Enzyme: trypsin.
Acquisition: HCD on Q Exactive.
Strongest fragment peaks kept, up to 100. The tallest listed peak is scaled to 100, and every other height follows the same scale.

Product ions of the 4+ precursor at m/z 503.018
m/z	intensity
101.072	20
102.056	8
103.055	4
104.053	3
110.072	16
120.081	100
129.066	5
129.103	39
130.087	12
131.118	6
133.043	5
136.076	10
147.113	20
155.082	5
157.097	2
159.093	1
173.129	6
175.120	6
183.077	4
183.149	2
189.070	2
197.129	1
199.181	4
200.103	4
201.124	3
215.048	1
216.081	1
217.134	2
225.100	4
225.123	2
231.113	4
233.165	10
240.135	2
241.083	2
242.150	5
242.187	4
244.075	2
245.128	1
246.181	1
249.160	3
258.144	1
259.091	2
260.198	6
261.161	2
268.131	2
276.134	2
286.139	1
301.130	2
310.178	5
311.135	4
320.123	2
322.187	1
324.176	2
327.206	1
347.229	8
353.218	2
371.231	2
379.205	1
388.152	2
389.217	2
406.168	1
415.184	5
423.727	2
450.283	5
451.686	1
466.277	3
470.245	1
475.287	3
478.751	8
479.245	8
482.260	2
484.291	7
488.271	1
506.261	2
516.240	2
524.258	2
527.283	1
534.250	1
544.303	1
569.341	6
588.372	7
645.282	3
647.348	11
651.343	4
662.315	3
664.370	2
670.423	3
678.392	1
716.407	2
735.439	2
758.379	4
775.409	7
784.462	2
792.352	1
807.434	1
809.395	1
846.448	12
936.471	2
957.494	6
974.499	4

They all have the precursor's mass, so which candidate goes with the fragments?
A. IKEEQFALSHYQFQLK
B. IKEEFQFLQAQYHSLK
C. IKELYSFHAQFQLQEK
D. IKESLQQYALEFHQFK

B: IKEEFQFLQAQYHSLK.

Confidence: 0.99
Fragment assignments:
101.07,immonium Q
102.06,immonium E
110.07,immonium H
120.08,immonium F
129.10,y1-H2O
130.09,y1-NH3
136.08,immonium Y
147.11,y1
173.13,internal SL-CO
200.10,internal QA
201.12,internal SL
225.10,internal HS
233.17,internal FL-CO
240.14,internal KE-H2O
242.15,internal LQ
242.19,b2
258.14,internal KE
260.20,y2
261.16,internal FL
276.13,internal FQ
301.13,internal YH
324.18,b5^2+
347.23,y3
353.22,b3-H2O
371.23,b3
379.21,b6-H2O^2+
389.22,internal QFL
423.73,y7^2+
466.28,y4-H2O
478.75,y8-H2O^2+
479.25,y8-NH3^2+
482.26,b4-H2O
484.29,y4
544.30,y9^2+
647.35,b5
758.38,b6-NH3
775.41,b6
846.45,y7
957.49,y8-NH3
974.50,y8